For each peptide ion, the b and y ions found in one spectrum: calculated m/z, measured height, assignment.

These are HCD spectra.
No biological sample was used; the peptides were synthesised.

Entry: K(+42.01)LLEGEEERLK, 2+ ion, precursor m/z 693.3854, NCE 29
> 147.113 (6) y1
> 260.197 (3) y2
> 284.197 (70) b2
> 397.281 (36) b3
> 416.298 (7) y3
> 495.249 (1) y8^2
> 526.324 (10) b4
> 545.341 (10) y4
> 551.791 (22) y9^2
> 563.791 (4) b9^2
> 583.345 (1) b5
> 608.333 (8) y10^2
> 620.333 (3) b10^2
> 674.383 (13) y5
> 803.426 (8) y6
> 860.447 (66) y7
> 989.490 (62) y8
> 1102.574 (100) y9
> 1126.574 (4) b9
> 1215.658 (16) y10
> 1239.658 (4) b10

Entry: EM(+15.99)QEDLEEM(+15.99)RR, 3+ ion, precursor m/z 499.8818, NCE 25
> 239.631 (3) y3^2
> 277.085 (3) b2
> 304.153 (3) y4^2
> 368.674 (5) y5^2
> 425.216 (16) y6^2
> 482.729 (32) y7^2
> 547.251 (45) y8^2
> 611.280 (100) y9^2
> 684.798 (3) y10^2

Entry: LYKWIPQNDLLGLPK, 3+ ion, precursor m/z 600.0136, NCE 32
> 147.113 (13) y1
> 244.166 (100) y2
> 277.155 (11) b2
> 352.710 (2) b5^2
> 357.250 (5) y3
> 401.237 (3) b6^2
> 405.250 (10) b3
> 414.271 (30) y4
> 465.266 (3) b7^2
> 527.355 (35) y5
> 547.814 (58) y10^2
> 579.801 (2) b9^2
> 591.329 (48) b4
> 604.356 (5) y11^2
> 636.343 (2) b10^2
> 640.439 (19) y6
> 704.413 (60) b5
> 755.466 (21) y7
> 761.443 (14) y13^2
> 801.466 (6) b6
> 842.975 (6) y14^2
> 869.509 (40) y8
> 929.524 (4) b7
> 997.568 (11) y9
> 1094.620 (31) y10
> 1158.594 (3) b9
> 1207.704 (4) y11

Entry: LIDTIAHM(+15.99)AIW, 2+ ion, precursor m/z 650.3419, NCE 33
> 205.097 (100) y1
> 227.175 (67) b2
> 318.181 (16) y2
> 342.202 (18) b3
> 382.719 (1) b7^2
> 443.250 (12) b4
> 456.236 (10) b8^2
> 491.755 (4) b9^2
> 536.254 (1) y4
> 556.334 (2) b5
> 627.371 (2) b6
> 673.313 (7) y5
> 744.350 (5) y6
> 764.430 (7) b7
> 857.434 (2) y7
> 911.466 (12) b8
> 958.482 (3) y8
> 982.503 (38) b9
> 1073.508 (12) y9
> 1095.587 (14) b10
> 1186.593 (1) y10

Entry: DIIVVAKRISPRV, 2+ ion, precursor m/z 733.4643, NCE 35
> 118.086 (6) y1
> 229.118 (100) b2
> 274.187 (3) y2
> 342.202 (97) b3
> 371.240 (14) y3
> 441.271 (37) b4
> 458.272 (11) y4
> 463.798 (9) y8^2
> 513.333 (14) y9^2
> 540.339 (7) b5
> 562.867 (7) y10^2
> 571.356 (15) y5
> 619.409 (11) y11^2
> 674.925 (26) b12^2
> 675.951 (70) y12^2
> 739.471 (4) b7
> 895.572 (7) b8
> 926.589 (10) y8
> 1025.658 (10) y9
> 1095.688 (7) b10
> 1124.726 (5) y10

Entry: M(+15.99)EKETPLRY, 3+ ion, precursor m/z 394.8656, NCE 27
> 182.081 (2) y1
> 274.663 (39) y4^2
> 277.085 (2) b2
> 318.139 (3) b5^2
> 338.182 (12) y2
> 405.180 (2) b3
> 451.266 (44) y3
> 501.258 (2) b8^2
> 534.223 (8) b4
> 548.319 (100) y4
> 635.271 (6) b5
> 649.367 (5) y5
> 778.409 (3) y6

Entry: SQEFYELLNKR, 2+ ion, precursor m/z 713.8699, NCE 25
> 175.119 (17) y1
> 216.098 (100) b2
> 303.214 (10) y2
> 345.140 (78) b3
> 417.257 (27) y3
> 468.269 (4) y7^2
> 492.209 (27) b4
> 530.341 (36) y4
> 541.803 (29) y8^2
> 606.325 (64) y9^2
> 643.425 (43) y5
> 655.272 (12) b5
> 670.354 (13) y10^2
> 772.468 (66) y6
> 784.315 (8) b6
> 897.399 (7) b7
> 935.531 (93) y7
> 1010.483 (5) b8
> 1082.599 (72) y8
> 1211.642 (80) y9

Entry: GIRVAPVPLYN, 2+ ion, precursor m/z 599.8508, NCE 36
> 133.061 (27) y1
> 249.163 (4) b5^2
> 296.124 (37) y2
> 297.690 (14) b6^2
> 327.214 (5) b3
> 347.224 (3) b7^2
> 395.750 (8) b8^2
> 409.208 (2) y3
> 426.282 (2) b4
> 452.292 (1) b9^2
> 497.319 (10) b5
> 506.261 (14) y4
> 594.372 (10) b6
> 693.441 (100) b7
> 790.493 (2) b8
> 903.577 (51) b9
> 1066.641 (4) b10

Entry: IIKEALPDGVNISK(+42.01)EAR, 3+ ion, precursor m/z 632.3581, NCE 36
> 175.119 (10) y1
> 227.175 (4) b2
> 246.156 (15) y2
> 375.199 (9) y3
> 484.313 (4) b4
> 545.304 (18) y4
> 555.350 (11) b5
> 614.320 (6) y11^2
> 632.336 (100) y5
> 668.434 (17) b6
> 745.420 (27) y6
> 825.459 (2) b15^2
> 859.463 (60) y7
> 937.535 (11) b9
> 958.532 (2) y8
> 1015.553 (7) y9
> 1036.604 (3) b10
> 1130.580 (4) y10
> 1150.647 (3) b11
> 1227.633 (5) y11

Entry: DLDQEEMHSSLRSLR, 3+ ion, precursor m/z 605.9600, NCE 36
> 175.119 (29) y1
> 229.118 (33) b2
> 288.203 (4) y2
> 344.145 (10) b3
> 366.230 (4) y6^2
> 375.235 (8) y3
> 409.746 (19) y7^2
> 472.204 (2) b4
> 478.275 (38) y8^2
> 543.795 (50) y9^2
> 608.317 (69) y10^2
> 672.838 (75) y11^2
> 731.452 (4) y6
> 736.867 (73) y12^2
> 794.381 (100) y13^2
> 818.484 (8) y7
> 955.543 (2) y8

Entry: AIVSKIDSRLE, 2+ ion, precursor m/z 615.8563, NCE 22
> 148.060 (5) y1
> 185.128 (25) b2
> 261.145 (4) y2
> 284.197 (19) b3
> 371.229 (14) b4
> 430.745 (5) y7^2
> 474.261 (36) y8^2
> 485.788 (11) b9^2
> 499.324 (13) b5
> 504.278 (58) y4
> 523.796 (100) y9^2
> 542.330 (36) b10^2
> 580.338 (4) y10^2
> 612.408 (17) b6
> 619.305 (37) y5
> 727.435 (54) b7
> 732.389 (66) y6
> 860.484 (19) y7
> 947.516 (45) y8
> 1046.584 (16) y9

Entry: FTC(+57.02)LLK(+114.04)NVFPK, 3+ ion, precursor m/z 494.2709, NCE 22
> 147.113 (12) y1
> 244.166 (59) y2
> 249.123 (34) b2
> 302.676 (2) y5^2
> 391.234 (59) y3
> 409.154 (15) b3
> 423.745 (51) y6^2
> 439.234 (11) b6^2
> 480.287 (23) y7^2
> 490.302 (21) y4
> 496.255 (9) b7^2
> 522.238 (31) b4
> 536.829 (13) y8^2
> 545.789 (12) b8^2
> 604.345 (65) y5
> 616.845 (100) y9^2
> 619.324 (5) b9^2
> 635.322 (27) b5
> 667.368 (56) y10^2
> 846.483 (14) y6
> 877.460 (2) b6
> 959.567 (5) y7
> 991.503 (2) b7
> 1072.651 (2) y8
> 1090.571 (4) b8

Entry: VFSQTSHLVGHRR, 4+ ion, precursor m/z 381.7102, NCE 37
> 175.119 (100) y1
> 234.643 (2) y3^2
> 247.144 (6) b2
> 263.154 (10) y4^2
> 292.175 (11) y7^3
> 312.688 (16) y5^2
> 331.220 (2) y2
> 369.230 (33) y6^2
> 437.760 (38) y7^2
> 468.279 (16) y3
> 481.276 (47) y8^2
> 525.300 (17) y4
> 531.799 (64) y9^2
> 595.829 (14) y10^2
> 624.369 (23) y5
> 639.345 (32) y11^2
> 737.453 (14) y6
> 874.512 (2) y7

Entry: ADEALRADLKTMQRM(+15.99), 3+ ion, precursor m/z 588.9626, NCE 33
> 166.053 (7) y1
> 187.071 (26) b2
> 291.130 (1) y4^2
> 316.114 (12) b3
> 322.154 (3) y2
> 341.654 (3) y5^2
> 387.151 (5) b4
> 405.702 (19) y6^2
> 450.213 (16) y3
> 462.244 (43) y7^2
> 500.235 (2) b5
> 542.293 (2) b10^2
> 555.276 (1) y9^2
> 581.253 (29) y4
> 592.817 (12) b11^2
> 633.326 (3) y10^2
> 656.336 (21) b6
> 682.301 (80) y5
> 689.868 (8) y11^2
> 725.387 (16) y12^2
> 727.373 (2) b7
> 789.908 (18) y13^2
> 800.417 (1) b14^2
> 810.396 (7) y6
> 842.400 (100) b8
> 847.422 (16) y14^2
> 923.480 (2) y7
> 955.484 (25) b9
> 1083.579 (7) b10